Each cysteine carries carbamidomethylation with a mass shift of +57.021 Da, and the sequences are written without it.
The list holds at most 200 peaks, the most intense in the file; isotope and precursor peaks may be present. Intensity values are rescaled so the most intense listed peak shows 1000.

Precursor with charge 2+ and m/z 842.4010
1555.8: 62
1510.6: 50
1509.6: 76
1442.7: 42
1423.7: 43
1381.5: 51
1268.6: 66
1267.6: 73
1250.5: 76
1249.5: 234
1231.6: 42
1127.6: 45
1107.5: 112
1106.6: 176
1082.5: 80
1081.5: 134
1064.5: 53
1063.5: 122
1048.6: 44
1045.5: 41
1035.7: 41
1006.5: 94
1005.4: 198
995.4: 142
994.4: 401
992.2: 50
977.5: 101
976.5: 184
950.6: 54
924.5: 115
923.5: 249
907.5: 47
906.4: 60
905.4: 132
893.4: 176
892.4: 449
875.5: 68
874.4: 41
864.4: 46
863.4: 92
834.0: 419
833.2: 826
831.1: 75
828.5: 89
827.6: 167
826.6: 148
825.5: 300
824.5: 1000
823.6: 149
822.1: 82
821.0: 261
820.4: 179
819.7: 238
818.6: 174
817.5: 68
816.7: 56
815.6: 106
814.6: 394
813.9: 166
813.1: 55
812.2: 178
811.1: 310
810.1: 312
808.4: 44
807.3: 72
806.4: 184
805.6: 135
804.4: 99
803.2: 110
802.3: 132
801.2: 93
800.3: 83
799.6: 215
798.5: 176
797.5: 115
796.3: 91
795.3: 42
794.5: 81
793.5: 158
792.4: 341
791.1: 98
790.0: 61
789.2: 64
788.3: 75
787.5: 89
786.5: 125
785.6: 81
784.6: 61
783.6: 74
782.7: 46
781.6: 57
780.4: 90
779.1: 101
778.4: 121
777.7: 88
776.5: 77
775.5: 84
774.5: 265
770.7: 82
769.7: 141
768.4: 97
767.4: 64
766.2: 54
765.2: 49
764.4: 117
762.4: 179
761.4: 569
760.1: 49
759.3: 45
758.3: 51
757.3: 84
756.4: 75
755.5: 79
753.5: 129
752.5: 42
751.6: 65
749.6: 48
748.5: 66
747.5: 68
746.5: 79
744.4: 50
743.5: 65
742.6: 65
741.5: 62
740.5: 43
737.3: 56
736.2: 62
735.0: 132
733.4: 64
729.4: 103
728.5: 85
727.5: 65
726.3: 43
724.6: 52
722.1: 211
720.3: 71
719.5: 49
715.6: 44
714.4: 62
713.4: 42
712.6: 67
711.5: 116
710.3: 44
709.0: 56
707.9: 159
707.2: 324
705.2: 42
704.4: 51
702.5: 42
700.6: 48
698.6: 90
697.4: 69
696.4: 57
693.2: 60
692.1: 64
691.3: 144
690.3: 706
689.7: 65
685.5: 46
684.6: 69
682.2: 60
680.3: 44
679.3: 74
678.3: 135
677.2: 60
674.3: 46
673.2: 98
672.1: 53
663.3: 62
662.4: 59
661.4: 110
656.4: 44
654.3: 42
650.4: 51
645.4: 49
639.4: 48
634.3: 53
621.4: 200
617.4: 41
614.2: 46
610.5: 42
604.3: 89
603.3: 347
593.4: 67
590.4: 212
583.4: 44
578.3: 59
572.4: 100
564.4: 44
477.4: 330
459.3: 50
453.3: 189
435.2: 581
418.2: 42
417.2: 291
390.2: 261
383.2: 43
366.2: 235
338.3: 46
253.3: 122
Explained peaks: 417.2 is y3, 603.3 is y4, 690.3 is y5, 761.4 is y6, 892.4 is y7, 1005.4 is y8, 1106.6 is y9, 578.3 is b5, 792.4 is b7, 923.5 is b8, 994.4 is b9, 1081.5 is b10, 1267.6 is b11, 1509.6 is b13, 874.4 is y7-H2O, 661.4 is b6-H2O, 774.5 is b7-H2O, 905.4 is b8-H2O, 976.5 is b9-H2O, 1063.5 is b10-H2O, 1249.5 is b11-H2O, 833.2 is p-H2O²⁺, 418.2 is y3 M+1, 604.3 is y4 M+1, 662.4 is b6-H2O M+1, 691.3 is y5 M+1, 762.4 is y6 M+1, 775.5 is b7-H2O M+1, 793.5 is b7 M+1, 893.4 is y7 M+1, 906.4 is b8-H2O M+1, 924.5 is b8 M+1, 977.5 is b9-H2O M+1, 995.4 is b9 M+1, 1006.5 is y8 M+1, 1064.5 is b10-H2O M+1, 1082.5 is b10 M+1, 1107.5 is y9 M+1, 1250.5 is b11-H2O M+1, 1268.6 is b11 M+1, 1510.6 is b13 M+1
Suggested sequence: AFMDLTLMASWNQR
Probability: 0.99
Other candidates: none in contention
PTMs: none | Elemental formula: C74H114N20O21S2 | Monoisotopic mass: 1682.7909 Da | Precursor error: -2.0 ppm | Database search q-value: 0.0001 | Residues the ladder does not order: A1-L5, N12-Q13

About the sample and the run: The sample: run type: standard; material: synthetic tryptic peptide pool. Fragmentation by CID; spectra measured on Orbitrap Fusion ETD. Fragment masses are of low resolution, good to about 0.5 m/z. These are synthetic peptides, not a digest.